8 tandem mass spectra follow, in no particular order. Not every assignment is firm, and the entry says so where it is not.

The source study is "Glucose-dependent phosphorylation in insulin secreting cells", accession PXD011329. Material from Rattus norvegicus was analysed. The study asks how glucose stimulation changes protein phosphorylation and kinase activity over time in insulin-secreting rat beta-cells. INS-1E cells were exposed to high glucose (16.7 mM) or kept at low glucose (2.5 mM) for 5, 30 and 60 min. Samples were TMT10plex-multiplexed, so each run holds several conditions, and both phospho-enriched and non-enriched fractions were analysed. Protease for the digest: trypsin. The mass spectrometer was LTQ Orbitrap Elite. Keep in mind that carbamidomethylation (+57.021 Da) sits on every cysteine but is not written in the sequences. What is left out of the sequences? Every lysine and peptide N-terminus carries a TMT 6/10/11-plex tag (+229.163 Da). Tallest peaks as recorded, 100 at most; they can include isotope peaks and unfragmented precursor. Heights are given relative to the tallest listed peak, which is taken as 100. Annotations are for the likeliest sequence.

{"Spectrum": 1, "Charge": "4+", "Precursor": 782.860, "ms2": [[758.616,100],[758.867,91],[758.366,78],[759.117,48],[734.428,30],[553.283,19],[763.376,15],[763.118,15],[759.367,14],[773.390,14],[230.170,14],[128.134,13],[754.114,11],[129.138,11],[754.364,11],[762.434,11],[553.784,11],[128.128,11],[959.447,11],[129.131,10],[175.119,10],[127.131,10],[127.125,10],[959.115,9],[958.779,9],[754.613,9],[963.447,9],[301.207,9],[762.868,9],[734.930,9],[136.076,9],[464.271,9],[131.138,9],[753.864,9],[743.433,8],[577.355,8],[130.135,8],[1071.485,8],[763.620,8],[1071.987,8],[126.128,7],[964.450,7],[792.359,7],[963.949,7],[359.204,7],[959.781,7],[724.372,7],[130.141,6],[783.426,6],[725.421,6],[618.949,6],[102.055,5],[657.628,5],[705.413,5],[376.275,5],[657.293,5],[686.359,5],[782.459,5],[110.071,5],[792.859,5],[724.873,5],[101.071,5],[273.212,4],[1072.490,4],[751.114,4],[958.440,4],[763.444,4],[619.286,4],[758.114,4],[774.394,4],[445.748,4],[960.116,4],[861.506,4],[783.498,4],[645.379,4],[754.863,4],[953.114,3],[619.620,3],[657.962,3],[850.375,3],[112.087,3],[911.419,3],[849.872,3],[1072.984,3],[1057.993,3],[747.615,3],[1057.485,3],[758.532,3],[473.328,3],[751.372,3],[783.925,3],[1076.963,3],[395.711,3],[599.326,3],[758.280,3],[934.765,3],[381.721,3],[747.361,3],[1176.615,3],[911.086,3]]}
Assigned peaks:
m/z 101.071: Q immonium
m/z 102.055: E immonium
m/z 112.087: R-NH3 immonium
m/z 126.128: tag reporter
m/z 127.125: tag reporter
m/z 127.131: tag reporter
m/z 128.128: tag reporter
m/z 128.134: tag reporter
m/z 129.131: tag reporter
m/z 129.138: tag reporter
m/z 130.135: tag reporter
m/z 130.141: tag reporter
m/z 131.138: tag reporter
m/z 136.076: Y immonium
m/z 175.119: y1
m/z 230.170: tag ion
m/z 273.212: a1
m/z 301.207: b1
m/z 359.204: y3
m/z 395.711: y7++
m/z 464.271: b2
m/z 553.283: y10++
m/z 553.784: y10++ isotope
m/z 577.355: b3
m/z 599.326: y5-NH3
m/z 686.359: y6-NH3
m/z 705.413: b4
m/z 724.372: b11++
m/z 724.873: b11++ isotope
m/z 758.366: p-H3PO4++++
m/z 758.616: p-H3PO4++++ isotope
m/z 758.867: p-H3PO4++++ 2nd isotope
m/z 759.117: p-H3PO4++++ 3rd isotope
m/z 762.434: b5
m/z 773.390: y7-NH3
m/z 774.394: y7-NH3 isotope
m/z 792.359: y14-H3PO4++
m/z 792.859: y14-H3PO4++ isotope
m/z 849.872: y15-H3PO4++
m/z 850.375: y15-H3PO4++ isotope
m/z 861.506: b6
m/z 963.447: b15-H3PO4++
m/z 963.949: b15-H3PO4++ isotope
m/z 964.450: b15-H3PO4++ 2nd isotope
m/z 1071.485: b17-H3PO4++
m/z 1071.987: b17-H3PO4++ isotope
m/z 1072.490: b17-H3PO4++ 2nd isotope
m/z 1072.984: b17-H3PO4++ 3rd isotope
m/z 1176.615: b9
Interpretation: AYLQGVAEDRDYMS(ph)DSEVSSTRPSR, 0.98

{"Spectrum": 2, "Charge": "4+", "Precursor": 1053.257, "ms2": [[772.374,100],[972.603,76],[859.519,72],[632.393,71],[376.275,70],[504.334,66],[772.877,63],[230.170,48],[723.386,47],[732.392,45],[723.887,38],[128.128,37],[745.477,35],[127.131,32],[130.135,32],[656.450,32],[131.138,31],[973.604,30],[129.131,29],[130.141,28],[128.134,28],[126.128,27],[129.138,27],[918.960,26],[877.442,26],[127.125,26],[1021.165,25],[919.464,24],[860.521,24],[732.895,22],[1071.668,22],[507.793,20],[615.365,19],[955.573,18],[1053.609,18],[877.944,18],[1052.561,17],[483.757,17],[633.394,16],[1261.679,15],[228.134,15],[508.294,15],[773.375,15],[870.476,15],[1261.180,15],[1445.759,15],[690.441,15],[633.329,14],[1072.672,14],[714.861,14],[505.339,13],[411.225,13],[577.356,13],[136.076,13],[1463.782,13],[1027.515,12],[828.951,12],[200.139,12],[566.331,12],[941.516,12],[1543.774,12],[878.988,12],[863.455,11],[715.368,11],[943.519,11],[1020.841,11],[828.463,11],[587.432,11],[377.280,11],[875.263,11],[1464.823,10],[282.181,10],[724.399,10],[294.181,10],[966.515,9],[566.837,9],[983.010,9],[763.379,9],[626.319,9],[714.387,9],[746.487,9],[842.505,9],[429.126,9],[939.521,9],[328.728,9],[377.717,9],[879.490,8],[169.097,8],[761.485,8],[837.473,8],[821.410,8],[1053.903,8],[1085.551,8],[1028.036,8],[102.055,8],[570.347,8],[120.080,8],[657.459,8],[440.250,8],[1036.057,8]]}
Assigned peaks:
m/z 102.055: E immonium
m/z 126.128: tag reporter
m/z 127.125: tag reporter
m/z 127.131: tag reporter
m/z 128.128: tag reporter
m/z 128.134: tag reporter
m/z 129.131: tag reporter
m/z 129.138: tag reporter
m/z 130.135: tag reporter
m/z 130.141: tag reporter
m/z 131.138: tag reporter
m/z 136.076: Y immonium
m/z 200.139: int LN-CO
m/z 228.134: int LN
m/z 230.170: tag ion
m/z 328.728: b2-H3PO4++
m/z 376.275: y1
m/z 377.280: y1 isotope
m/z 377.717: b2++
m/z 440.250: int PLTQ
m/z 483.757: b4++
m/z 504.334: y2
m/z 505.339: y2 isotope
m/z 587.432: b1
m/z 615.365: y3-NH3
m/z 632.393: y3
m/z 633.329: b7++
m/z 633.394: y3 isotope
m/z 656.450: b2-H3PO4
m/z 657.459: b2-H3PO4 isotope
m/z 714.861: b8++
m/z 715.368: b8++ isotope
m/z 723.386: b9-H3PO4++
m/z 723.887: b9-H3PO4++ isotope
m/z 745.477: y4
m/z 746.487: y4 isotope
m/z 772.374: b9++
m/z 772.877: b9++ isotope
m/z 773.375: b9++ 2nd isotope
m/z 828.463: b11-H3PO4++
m/z 859.519: y5
m/z 860.521: y5 isotope
m/z 877.442: b11++
m/z 877.944: b11++ isotope
m/z 878.988: b12-H3PO4++
m/z 879.490: b12-H3PO4++ isotope
m/z 918.960: b12-H2O++
m/z 919.464: b12-H2O++ isotope
m/z 955.573: y6-NH3
m/z 966.515: b4
m/z 972.603: y6
m/z 973.604: y6 isotope
m/z 1027.515: b14++
m/z 1071.668: y7
m/z 1072.672: y7 isotope
m/z 1445.759: b9-H3PO4
Interpretation: KS(ph)PDLGEYDPLTQADSDES(ph)EDDLVLNLQQK, 0.60; KS(ph)PDLGEYDPLTQADS(ph)DESEDDLVLNLQQK, 0.40
The site of the modification is ambiguous.

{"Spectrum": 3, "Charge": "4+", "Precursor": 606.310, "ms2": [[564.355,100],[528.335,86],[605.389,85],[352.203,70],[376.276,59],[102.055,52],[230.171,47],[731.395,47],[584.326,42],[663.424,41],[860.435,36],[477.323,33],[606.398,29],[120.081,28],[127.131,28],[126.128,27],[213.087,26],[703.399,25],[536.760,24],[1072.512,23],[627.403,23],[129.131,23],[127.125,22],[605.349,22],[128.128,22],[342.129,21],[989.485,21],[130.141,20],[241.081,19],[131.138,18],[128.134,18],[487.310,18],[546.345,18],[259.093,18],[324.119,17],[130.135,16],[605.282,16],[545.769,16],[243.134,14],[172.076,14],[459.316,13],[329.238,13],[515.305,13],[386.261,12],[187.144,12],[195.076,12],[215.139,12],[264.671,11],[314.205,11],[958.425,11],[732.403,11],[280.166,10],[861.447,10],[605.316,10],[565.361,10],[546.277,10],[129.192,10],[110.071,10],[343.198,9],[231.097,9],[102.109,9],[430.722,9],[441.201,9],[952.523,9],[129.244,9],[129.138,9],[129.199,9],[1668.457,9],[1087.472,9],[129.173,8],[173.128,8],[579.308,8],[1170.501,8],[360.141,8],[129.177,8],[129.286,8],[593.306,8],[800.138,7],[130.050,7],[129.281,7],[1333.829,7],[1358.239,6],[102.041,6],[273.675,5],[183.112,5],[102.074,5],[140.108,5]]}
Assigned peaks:
m/z 102.055: E immonium
m/z 120.081: F immonium
m/z 126.128: tag reporter
m/z 127.125: tag reporter
m/z 127.131: tag reporter
m/z 128.128: tag reporter
m/z 128.134: tag reporter
m/z 129.131: tag reporter
m/z 129.138: tag reporter
m/z 130.135: tag reporter
m/z 130.141: tag reporter
m/z 131.138: tag reporter
m/z 187.144: int TL-CO
m/z 213.087: int ET-H2O
m/z 215.139: int TL
m/z 230.171: tag ion
m/z 231.097: int ET
m/z 241.081: int EE-H2O
m/z 243.134: int LE
m/z 259.093: int EE
m/z 273.675: y3-H2O++
m/z 329.238: b1
m/z 342.129: int EET-H2O
m/z 360.141: int EET
m/z 376.276: y1
m/z 386.261: b2
m/z 459.316: y2-H2O
m/z 477.323: y2
m/z 487.310: a3
m/z 515.305: b3
m/z 546.345: y3-H2O
m/z 564.355: y3
m/z 565.361: y3 isotope
m/z 584.326: b4-H3PO4
m/z 663.424: y4
m/z 731.395: b5-H3PO4
m/z 732.403: b5-H3PO4 isotope
m/z 860.435: b6-H3PO4
m/z 861.447: b6-H3PO4 isotope
m/z 989.485: b7-H3PO4
m/z 1170.501: b8-H2O
Interpretation: VGES(ph)FEETLEETVVSTK, 0.99

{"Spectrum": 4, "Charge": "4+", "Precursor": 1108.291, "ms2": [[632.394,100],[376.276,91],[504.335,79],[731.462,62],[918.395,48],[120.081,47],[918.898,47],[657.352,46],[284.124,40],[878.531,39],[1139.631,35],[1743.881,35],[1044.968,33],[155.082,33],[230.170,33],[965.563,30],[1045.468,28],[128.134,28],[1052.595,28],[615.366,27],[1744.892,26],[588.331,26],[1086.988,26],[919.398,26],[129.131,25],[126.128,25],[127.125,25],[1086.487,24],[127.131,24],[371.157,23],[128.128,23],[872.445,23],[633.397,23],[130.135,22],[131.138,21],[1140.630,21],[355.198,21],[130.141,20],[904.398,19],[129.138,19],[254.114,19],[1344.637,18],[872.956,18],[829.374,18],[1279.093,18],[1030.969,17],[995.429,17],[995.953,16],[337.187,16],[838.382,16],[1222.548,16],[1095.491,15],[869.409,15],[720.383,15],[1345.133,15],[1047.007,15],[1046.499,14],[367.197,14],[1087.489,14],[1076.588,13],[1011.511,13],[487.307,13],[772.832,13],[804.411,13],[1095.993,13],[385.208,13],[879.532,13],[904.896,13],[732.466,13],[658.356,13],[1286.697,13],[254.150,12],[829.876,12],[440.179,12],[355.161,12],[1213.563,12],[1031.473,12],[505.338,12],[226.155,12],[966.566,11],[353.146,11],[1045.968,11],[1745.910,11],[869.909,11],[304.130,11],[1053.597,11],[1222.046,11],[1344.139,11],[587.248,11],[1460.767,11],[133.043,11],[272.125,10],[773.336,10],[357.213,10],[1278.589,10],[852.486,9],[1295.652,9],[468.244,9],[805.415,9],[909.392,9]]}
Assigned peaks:
m/z 120.081: F immonium
m/z 126.128: tag reporter
m/z 127.125: tag reporter
m/z 127.131: tag reporter
m/z 128.128: tag reporter
m/z 128.134: tag reporter
m/z 129.131: tag reporter
m/z 129.138: tag reporter
m/z 130.135: tag reporter
m/z 130.141: tag reporter
m/z 131.138: tag reporter
m/z 133.043: C(cam) immonium
m/z 155.082: int PG
m/z 230.170: tag ion
m/z 254.114: int PSS-H2O
m/z 254.150: int PGV
m/z 272.125: int PSS
m/z 284.124: int PGE
m/z 355.198: int PGVT
m/z 371.157: int PGES
m/z 376.276: y1
m/z 385.208: int VTPS
m/z 487.307: y2-NH3
m/z 504.335: y2
m/z 505.338: y2 isotope
m/z 588.331: b3
m/z 615.366: y3-NH3
m/z 632.394: y3
m/z 633.397: y3 isotope
m/z 657.352: b4-H2O
m/z 658.356: b4-H2O isotope
m/z 731.462: y4
m/z 732.466: y4 isotope
m/z 772.832: b13-H2O++
m/z 773.336: b13-H2O++ isotope
m/z 829.374: b14-H2O++
m/z 829.876: b14-H2O++ isotope
m/z 838.382: b14++
m/z 869.409: b15-H3PO4++
m/z 869.909: b15-H3PO4++ isotope
m/z 872.445: y14++
m/z 878.531: y5
m/z 879.532: y5 isotope
m/z 909.392: b15-H2O++
m/z 918.395: b15++
m/z 918.898: b15++ isotope
m/z 919.398: b15++ 2nd isotope
m/z 965.563: y6
m/z 966.566: y6 isotope
m/z 995.429: b17++
m/z 1044.968: b18++
m/z 1045.468: b18++ isotope
m/z 1045.968: b18++ 2nd isotope
m/z 1046.499: b19-H3PO4++
m/z 1047.007: b19-H3PO4++ isotope
m/z 1052.595: y7
m/z 1053.597: y7 isotope
m/z 1086.487: b19-H2O++
m/z 1086.988: b19-H2O++ isotope
m/z 1087.489: b19-H2O++ 2nd isotope
m/z 1095.491: b19++
m/z 1095.993: b19++ isotope
m/z 1139.631: y8
m/z 1140.630: y8 isotope
m/z 1222.046: b22-H2O++
m/z 1222.548: b22-H2O++ isotope
m/z 1278.589: b23-H2O++
m/z 1279.093: b23-H2O++ isotope
m/z 1286.697: y9
m/z 1344.139: b24++
m/z 1344.637: b24++ isotope
m/z 1345.133: b24++ 2nd isotope
m/z 1460.767: y11
m/z 1743.881: y14
m/z 1744.892: y14 isotope
m/z 1745.910: y14 2nd isotope
Interpretation: SRDSPTGSSGS(ph)FSLCPGVTPSSILPGESSFSSSFVQQK, 0.30; SRDSPTGSSGSFS(ph)LCPGVTPSSILPGESSFSSSFVQQK, 0.25; SRDS(ph)PTGSSGSFSLCPGVTPSSILPGESSFSSSFVQQK, 0.15; SRDSPTGSS(ph)GSFSLCPGVTPSSILPGESSFSSSFVQQK, 0.15; something else, 0.15
The site of the modification is ambiguous.

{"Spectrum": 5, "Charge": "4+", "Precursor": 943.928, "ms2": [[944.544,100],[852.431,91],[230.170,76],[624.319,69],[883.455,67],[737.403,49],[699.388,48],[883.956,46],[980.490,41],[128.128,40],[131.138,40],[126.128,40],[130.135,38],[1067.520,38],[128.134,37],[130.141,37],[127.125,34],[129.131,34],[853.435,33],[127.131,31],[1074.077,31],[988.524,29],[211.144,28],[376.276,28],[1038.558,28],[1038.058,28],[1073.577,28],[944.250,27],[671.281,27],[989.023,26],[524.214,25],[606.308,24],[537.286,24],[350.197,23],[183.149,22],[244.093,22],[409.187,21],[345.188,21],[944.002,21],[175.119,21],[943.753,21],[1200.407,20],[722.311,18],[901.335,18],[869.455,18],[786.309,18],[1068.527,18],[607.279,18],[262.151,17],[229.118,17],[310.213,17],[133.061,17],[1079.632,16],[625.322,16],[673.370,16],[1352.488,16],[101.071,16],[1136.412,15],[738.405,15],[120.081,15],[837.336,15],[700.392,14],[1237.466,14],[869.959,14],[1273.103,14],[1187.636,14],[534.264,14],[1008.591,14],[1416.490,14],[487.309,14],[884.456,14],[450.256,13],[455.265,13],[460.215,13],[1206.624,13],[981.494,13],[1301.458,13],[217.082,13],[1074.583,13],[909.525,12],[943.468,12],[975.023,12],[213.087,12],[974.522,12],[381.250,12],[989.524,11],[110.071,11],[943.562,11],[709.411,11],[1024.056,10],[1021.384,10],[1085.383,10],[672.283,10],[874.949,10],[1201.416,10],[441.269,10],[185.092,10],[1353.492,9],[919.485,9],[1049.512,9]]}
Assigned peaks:
m/z 101.071: Q immonium
m/z 120.081: F immonium
m/z 126.128: tag reporter
m/z 127.125: tag reporter
m/z 127.131: tag reporter
m/z 128.128: tag reporter
m/z 128.134: tag reporter
m/z 129.131: tag reporter
m/z 130.135: tag reporter
m/z 130.141: tag reporter
m/z 131.138: tag reporter
m/z 175.119: y1
m/z 183.149: int PL-CO
m/z 185.092: int SP
m/z 211.144: int PL
m/z 213.087: int PD
m/z 217.082: int DT
m/z 229.118: int LD
m/z 230.170: tag ion
m/z 244.093: int DQ
m/z 262.151: y2
m/z 310.213: int PLV
m/z 345.188: y3-CH4SO
m/z 381.250: int PLVA
m/z 409.187: y3
m/z 450.256: b2
m/z 460.215: y4-CH4SO
m/z 487.309: int EK
m/z 524.214: y4
m/z 537.286: b3
m/z 606.308: b4-H2O
m/z 624.319: b4
m/z 625.322: b4 isotope
m/z 671.281: y5
m/z 672.283: y5 isotope
m/z 699.388: int PDEK
m/z 700.392: int PDEK isotope
m/z 709.411: a5
m/z 722.311: y6-CH4SO
m/z 737.403: b5
m/z 738.405: b5 isotope
m/z 786.309: y6
m/z 837.336: y7-CH4SO
m/z 852.431: b6
m/z 853.435: b6 isotope
m/z 874.949: b12-NH3++
m/z 883.455: b12++
m/z 883.956: b12++ isotope
m/z 884.456: b12++ 2nd isotope
m/z 901.335: y7
m/z 909.525: int PDEKPL
m/z 980.490: b7
m/z 981.494: b7 isotope
m/z 988.524: b14++
m/z 989.023: b14++ isotope
m/z 989.524: b14++ 2nd isotope
m/z 1038.058: b15++
m/z 1038.558: b15++ isotope
m/z 1049.512: b8-H2O
m/z 1067.520: b8
m/z 1068.527: b8 isotope
m/z 1073.577: b16++
m/z 1074.077: b16++ isotope
m/z 1074.583: b16++ 2nd isotope
m/z 1085.383: y9-H3PO4
m/z 1187.636: b18++
m/z 1200.407: y10-H3PO4
m/z 1201.416: y10-H3PO4 isotope
m/z 1301.458: y11-H3PO4
m/z 1416.490: y12-H3PO4
Interpretation: GYSSLDQSPDEKPLVALDTDS(ph)DDDFDM(ox)SR, 0.98

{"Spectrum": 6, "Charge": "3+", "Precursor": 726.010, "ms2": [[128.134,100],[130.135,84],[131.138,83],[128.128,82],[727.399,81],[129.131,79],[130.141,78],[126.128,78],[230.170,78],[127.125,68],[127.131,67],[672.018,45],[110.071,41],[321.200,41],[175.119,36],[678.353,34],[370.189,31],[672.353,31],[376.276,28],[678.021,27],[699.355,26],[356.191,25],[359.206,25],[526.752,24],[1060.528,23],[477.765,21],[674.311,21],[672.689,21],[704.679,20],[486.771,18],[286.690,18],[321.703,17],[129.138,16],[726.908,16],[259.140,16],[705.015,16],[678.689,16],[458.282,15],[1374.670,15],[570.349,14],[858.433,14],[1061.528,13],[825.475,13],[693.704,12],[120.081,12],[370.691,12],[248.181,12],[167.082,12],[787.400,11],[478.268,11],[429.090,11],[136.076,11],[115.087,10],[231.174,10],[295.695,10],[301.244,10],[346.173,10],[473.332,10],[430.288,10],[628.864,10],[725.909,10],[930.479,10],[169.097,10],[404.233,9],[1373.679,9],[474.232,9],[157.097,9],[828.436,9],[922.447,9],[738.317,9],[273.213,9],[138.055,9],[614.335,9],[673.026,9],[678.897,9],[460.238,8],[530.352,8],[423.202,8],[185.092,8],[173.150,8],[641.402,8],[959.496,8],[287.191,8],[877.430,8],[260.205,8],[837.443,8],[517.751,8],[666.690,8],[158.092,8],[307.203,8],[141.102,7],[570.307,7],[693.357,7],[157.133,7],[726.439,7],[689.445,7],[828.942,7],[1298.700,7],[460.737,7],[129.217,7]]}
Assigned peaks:
m/z 126.128: tag reporter
m/z 127.125: tag reporter
m/z 127.131: tag reporter
m/z 128.128: tag reporter
m/z 128.134: tag reporter
m/z 129.131: tag reporter
m/z 129.138: tag reporter
m/z 130.135: tag reporter
m/z 130.141: tag reporter
m/z 131.138: tag reporter
m/z 158.092: y1-NH3
m/z 175.119: y1
m/z 230.170: tag ion
m/z 231.174: tag ion isotope
m/z 259.140: y2-NH3
m/z 286.690: b3++
m/z 287.191: b3++ isotope
m/z 301.244: a1
m/z 321.200: b4-H3PO4++
m/z 321.703: b4-H3PO4++ isotope
m/z 359.206: y3-CH4SO
m/z 370.189: b4++
m/z 370.691: b4++ isotope
m/z 423.202: y3
m/z 460.238: b6-H2O++
m/z 460.737: b6-H2O++ isotope
m/z 474.232: y4-CH4SO
m/z 477.765: b7-H3PO4++
m/z 478.268: b7-H3PO4++ isotope
m/z 517.751: b7-H2O++
m/z 526.752: b7++
m/z 614.335: b10-H3PO4++
m/z 641.402: b4-H3PO4
m/z 674.311: y6-CH4SO
m/z 693.357: p-H3PO4+++
m/z 704.679: p-CH4SO+++
m/z 705.015: p-CH4SO+++ isotope
m/z 738.317: y6
m/z 787.400: y7-CH4SO
m/z 828.436: b14-H3PO4++
m/z 828.942: b14-H3PO4++ isotope
m/z 858.433: y8-CH4SO
m/z 877.430: b14++
m/z 1060.528: y10-CH4SO
m/z 1061.528: y10-CH4SO isotope
Interpretation: VSRS(ph)PTDTTALAEDM(ox)TR, 0.98

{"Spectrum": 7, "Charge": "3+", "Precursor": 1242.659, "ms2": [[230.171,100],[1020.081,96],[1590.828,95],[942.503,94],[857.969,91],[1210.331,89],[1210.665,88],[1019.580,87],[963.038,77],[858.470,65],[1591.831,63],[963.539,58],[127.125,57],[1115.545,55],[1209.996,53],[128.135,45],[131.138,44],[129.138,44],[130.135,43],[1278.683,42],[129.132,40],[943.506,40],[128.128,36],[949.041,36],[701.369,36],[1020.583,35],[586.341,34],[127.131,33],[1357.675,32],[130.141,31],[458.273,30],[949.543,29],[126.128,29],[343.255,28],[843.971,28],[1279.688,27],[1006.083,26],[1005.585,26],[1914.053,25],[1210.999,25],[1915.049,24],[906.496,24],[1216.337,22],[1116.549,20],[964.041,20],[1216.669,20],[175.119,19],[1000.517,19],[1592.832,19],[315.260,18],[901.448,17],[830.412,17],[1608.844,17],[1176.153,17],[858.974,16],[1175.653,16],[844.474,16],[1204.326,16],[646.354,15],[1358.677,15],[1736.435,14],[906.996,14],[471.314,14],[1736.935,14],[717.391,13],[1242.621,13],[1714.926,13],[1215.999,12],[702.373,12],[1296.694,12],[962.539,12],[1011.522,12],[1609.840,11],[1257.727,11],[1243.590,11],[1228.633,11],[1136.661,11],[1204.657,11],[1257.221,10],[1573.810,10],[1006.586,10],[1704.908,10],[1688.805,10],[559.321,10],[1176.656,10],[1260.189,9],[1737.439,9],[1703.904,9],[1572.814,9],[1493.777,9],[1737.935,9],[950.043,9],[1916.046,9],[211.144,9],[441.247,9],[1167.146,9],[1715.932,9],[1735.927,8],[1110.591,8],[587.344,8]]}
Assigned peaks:
m/z 126.128: tag reporter
m/z 127.125: tag reporter
m/z 127.131: tag reporter
m/z 128.128: tag reporter
m/z 128.135: tag reporter
m/z 129.132: tag reporter
m/z 129.138: tag reporter
m/z 130.135: tag reporter
m/z 130.141: tag reporter
m/z 131.138: tag reporter
m/z 175.119: y1
m/z 211.144: int PL
m/z 230.171: tag ion
m/z 315.260: a1
m/z 343.255: b1
m/z 441.247: y4-NH3
m/z 458.273: y4
m/z 471.314: b2
m/z 559.321: y5
m/z 586.341: b3
m/z 587.344: b3 isotope
m/z 646.354: y6
m/z 701.369: b4
m/z 702.373: b4 isotope
m/z 717.391: y7
m/z 830.412: b5
m/z 857.969: b11++
m/z 858.470: b11++ isotope
m/z 858.974: b11++ 2nd isotope
m/z 901.448: b6
m/z 906.496: b12++
m/z 906.996: b12++ isotope
m/z 942.503: y9
m/z 943.506: y9 isotope
m/z 963.038: b13++
m/z 963.539: b13++ isotope
m/z 964.041: b13++ 2nd isotope
m/z 1000.517: b7
m/z 1011.522: y10-H3PO4
m/z 1019.580: b14++
m/z 1020.081: b14++ isotope
m/z 1020.583: b14++ 2nd isotope
m/z 1110.591: y11-H3PO4
m/z 1115.545: b8
m/z 1116.549: b8 isotope
m/z 1175.653: b17++
m/z 1176.153: b17++ isotope
m/z 1176.656: b17++ 2nd isotope
m/z 1209.996: p-H3PO4+++
m/z 1210.331: p-H3PO4+++ isotope
m/z 1210.665: p-H3PO4+++ 2nd isotope
m/z 1210.999: p-H3PO4+++ 3rd isotope
m/z 1228.633: b9
m/z 1257.221: y22-H3PO4++
m/z 1257.727: y22-H3PO4++ isotope
m/z 1278.683: y13-H3PO4
m/z 1279.688: y13-H3PO4 isotope
m/z 1357.675: b10
m/z 1358.677: b10 isotope
m/z 1493.777: y15-H3PO4
m/z 1590.828: y16-H3PO4
m/z 1591.831: y16-H3PO4 isotope
m/z 1592.832: y16-H3PO4 2nd isotope
m/z 1688.805: y16
m/z 1703.904: y17-H3PO4
m/z 1704.908: y17-H3PO4 isotope
m/z 1714.926: b11
m/z 1715.932: b11 isotope
m/z 1914.053: y19-H3PO4
m/z 1915.049: y19-H3PO4 isotope
m/z 1916.046: y19-H3PO4 2nd isotope
Interpretation: LQDDEAVDIEKPLLPSQPAVS(ph)PQASTPVSR, 0.99

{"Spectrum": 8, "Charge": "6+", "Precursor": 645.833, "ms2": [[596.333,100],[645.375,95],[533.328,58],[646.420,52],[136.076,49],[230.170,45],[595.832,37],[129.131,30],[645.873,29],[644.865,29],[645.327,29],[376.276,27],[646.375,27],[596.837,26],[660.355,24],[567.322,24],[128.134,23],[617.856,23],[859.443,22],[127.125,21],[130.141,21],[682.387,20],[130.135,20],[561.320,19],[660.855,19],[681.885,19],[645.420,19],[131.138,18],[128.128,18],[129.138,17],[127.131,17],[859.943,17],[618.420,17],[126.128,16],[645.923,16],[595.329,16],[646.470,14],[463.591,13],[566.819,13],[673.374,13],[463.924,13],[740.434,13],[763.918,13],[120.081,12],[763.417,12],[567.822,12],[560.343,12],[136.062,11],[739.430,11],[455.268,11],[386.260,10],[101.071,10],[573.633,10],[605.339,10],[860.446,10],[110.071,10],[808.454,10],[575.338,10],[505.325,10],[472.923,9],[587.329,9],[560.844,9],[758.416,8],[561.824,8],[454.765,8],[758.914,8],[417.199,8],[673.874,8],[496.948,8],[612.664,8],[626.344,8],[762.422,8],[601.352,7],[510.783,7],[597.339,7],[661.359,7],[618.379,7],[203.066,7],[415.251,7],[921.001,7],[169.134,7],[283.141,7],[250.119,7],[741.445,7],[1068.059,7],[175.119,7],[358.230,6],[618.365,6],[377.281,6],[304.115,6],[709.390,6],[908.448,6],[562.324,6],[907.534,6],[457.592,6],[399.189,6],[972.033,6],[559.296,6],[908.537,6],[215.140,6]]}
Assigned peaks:
m/z 101.071: Q immonium
m/z 120.081: F immonium
m/z 126.128: tag reporter
m/z 127.125: tag reporter
m/z 127.131: tag reporter
m/z 128.128: tag reporter
m/z 128.134: tag reporter
m/z 129.131: tag reporter
m/z 129.138: tag reporter
m/z 130.135: tag reporter
m/z 130.141: tag reporter
m/z 131.138: tag reporter
m/z 136.076: Y immonium
m/z 230.170: tag ion
m/z 304.115: int TSD
m/z 358.230: b1
m/z 376.276: y1
m/z 377.281: y1 isotope
m/z 399.189: int PVSD
m/z 415.251: b2
m/z 417.199: int SDLT
m/z 505.325: y2
m/z 560.343: y5++
m/z 560.844: y5++ isotope
m/z 561.320: b6++
m/z 561.824: b6++ isotope
m/z 562.324: b6++ 2nd isotope
m/z 601.352: int QDK
m/z 617.856: y6++
m/z 660.355: b8-H3PO4++
m/z 660.855: b8-H3PO4++ isotope
m/z 661.359: b8-H3PO4++ 2nd isotope
m/z 673.374: y7-NH3++
m/z 673.874: y7-NH3++ isotope
m/z 681.885: y7++
m/z 682.387: y7++ isotope
m/z 758.416: b10-H3PO4++
m/z 758.914: b10-H3PO4++ isotope
m/z 762.422: y4
m/z 763.417: y8++
m/z 763.918: y8++ isotope
m/z 859.443: b12-H3PO4++
m/z 859.943: b12-H3PO4++ isotope
m/z 860.446: b12-H3PO4++ 2nd isotope
m/z 908.448: b12++
m/z 921.001: y11++
Interpretation: QGFSDKES(ph)PVSDLTSDLYQDKQEEK, 0.95